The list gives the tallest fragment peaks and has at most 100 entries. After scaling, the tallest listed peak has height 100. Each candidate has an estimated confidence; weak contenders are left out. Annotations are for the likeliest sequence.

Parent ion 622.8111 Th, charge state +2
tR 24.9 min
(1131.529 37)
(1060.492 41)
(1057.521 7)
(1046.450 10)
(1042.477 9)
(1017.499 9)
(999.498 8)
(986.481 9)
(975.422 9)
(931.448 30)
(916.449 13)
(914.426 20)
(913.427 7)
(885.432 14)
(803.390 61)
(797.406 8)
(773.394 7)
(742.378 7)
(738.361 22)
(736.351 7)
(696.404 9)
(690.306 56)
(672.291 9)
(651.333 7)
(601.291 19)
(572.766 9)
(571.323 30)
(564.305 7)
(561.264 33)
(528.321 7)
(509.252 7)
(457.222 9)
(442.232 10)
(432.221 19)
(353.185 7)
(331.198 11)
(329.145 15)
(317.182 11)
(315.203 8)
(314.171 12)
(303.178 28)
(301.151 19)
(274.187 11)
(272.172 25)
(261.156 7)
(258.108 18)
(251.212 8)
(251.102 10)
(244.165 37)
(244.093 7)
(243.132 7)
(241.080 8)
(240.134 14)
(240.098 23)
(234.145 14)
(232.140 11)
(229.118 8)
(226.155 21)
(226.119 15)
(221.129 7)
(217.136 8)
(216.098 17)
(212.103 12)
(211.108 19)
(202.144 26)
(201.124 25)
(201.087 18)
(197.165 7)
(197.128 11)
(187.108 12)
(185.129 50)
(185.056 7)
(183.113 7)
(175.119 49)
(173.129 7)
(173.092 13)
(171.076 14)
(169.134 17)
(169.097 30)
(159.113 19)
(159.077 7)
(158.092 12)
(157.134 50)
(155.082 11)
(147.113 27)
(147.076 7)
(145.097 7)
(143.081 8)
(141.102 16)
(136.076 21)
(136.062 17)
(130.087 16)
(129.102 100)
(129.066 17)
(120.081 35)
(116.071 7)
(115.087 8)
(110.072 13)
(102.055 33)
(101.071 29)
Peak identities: 175.119: y(1), 303.178: y(2), 432.221: y(3), 561.264: y(4), 690.306: y(5), 803.390: y(6), 931.448: y(7), 1060.492: y(8), 1131.529: y(9), 185.129: b(2), 314.171: b(3), 442.232: b(4), 158.092: y(1)-NH3, 672.291: y(5)-H2O, 914.426: y(7)-NH3, 457.222: y(7)-H2O^2, 1042.477: y(8)-H2O, 157.134: a(2), 329.145: AEQ internal, 101.071: Imm-Q, 102.055: Imm-E
Matches:
1) IAEQLEEEQR, 99%
Modified residues: none
Precursor mass error: +2.6 ppm
Matched intensity: 35%
Cleavages seen: 9 of 9
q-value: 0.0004
Source protein: Restin homolog (CLIP-190, Q9VJE5)
Position in protein: 508-517

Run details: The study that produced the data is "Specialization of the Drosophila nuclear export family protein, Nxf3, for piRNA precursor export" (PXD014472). Derived from Drosophila melanogaster. Experimental condition: strain: w1118; material: ovary; genotype: wild type (control); time: 3-5 days old; treatment: Nxf3 immunoprecipitation; extract: anti-Nxf3 immunoprecipitate, on-bead trypsin digest. The proteins were cleaved with trypsin. The fragmentation method was HCD, and the measurements were made on Q Exactive HF.